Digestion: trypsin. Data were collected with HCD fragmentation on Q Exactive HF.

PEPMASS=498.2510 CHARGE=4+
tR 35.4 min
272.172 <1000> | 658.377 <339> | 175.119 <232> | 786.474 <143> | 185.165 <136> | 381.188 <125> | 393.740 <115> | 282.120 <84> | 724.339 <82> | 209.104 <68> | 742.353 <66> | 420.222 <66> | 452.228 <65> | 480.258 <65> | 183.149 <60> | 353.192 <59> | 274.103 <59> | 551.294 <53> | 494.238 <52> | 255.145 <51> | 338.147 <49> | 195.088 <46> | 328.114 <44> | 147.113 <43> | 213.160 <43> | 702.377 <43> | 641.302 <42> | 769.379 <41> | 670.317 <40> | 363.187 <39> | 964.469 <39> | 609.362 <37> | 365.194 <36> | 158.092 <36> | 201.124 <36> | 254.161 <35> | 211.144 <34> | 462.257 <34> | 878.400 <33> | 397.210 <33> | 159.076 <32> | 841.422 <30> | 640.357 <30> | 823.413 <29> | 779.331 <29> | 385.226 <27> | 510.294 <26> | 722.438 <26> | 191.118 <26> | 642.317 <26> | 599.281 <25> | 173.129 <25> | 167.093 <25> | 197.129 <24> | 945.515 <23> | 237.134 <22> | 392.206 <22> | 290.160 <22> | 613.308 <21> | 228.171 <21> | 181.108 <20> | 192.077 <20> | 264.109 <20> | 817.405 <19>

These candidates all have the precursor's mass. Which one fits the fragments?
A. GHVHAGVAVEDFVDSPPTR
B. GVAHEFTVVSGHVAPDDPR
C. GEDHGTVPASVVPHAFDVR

GVAHEFTVVSGHVAPDDPR, listed as B.

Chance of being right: 99%
Matched peaks: y1-17 (158.092); int GH-28 (167.093); int TV-28 (173.129); y1 (175.119); int AH-28 (181.108); int GH (195.088); int TV (201.124); int AH (209.104); int HV (237.134); y2-18 (254.161); y2-17 (255.145); int SGH-18 (264.109); y2 (272.172); int SGH (282.120); int PDD (328.114); int AHE (338.147); b4 (365.194); int VSGH (381.188); b5 (494.238); y5 (599.281); a6 (613.308); b6 (641.302); y6 (670.317); b7-18 (724.339); b7 (742.353); y7 (769.379); b8-18 (823.413); b8 (841.422)